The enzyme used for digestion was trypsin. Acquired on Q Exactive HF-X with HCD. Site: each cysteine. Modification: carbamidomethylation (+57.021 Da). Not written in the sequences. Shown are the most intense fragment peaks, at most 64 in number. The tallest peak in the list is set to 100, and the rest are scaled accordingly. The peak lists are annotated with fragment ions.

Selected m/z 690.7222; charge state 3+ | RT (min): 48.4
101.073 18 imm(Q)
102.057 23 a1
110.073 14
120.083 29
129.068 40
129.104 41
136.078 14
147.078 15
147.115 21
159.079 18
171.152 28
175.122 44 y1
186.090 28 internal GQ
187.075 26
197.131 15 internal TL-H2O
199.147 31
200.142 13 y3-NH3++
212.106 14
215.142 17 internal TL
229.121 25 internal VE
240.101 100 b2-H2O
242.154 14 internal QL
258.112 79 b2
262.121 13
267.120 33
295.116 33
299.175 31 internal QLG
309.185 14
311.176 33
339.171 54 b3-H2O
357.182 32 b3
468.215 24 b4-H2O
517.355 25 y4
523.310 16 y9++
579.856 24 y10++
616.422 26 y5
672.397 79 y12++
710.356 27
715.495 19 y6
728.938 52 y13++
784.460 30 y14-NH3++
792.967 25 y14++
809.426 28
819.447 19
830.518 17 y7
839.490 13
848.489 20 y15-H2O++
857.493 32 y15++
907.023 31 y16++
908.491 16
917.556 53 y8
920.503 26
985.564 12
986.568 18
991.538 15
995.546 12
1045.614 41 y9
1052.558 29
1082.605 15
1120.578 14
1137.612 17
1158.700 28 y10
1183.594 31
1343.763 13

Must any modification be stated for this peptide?
Modifications to report: none.

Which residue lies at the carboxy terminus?
Arginine, symbol R.

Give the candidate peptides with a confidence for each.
{"EQVEQLGQLQSDVVTLKR": 0.99}
Probable second peptide in the scan: VVMGSVVYDGSLR (2+, m/z 691.37): b2 199.15, y6 710.36, y7 809.43, y8 908.49, y10 1052.56, y11 1183.59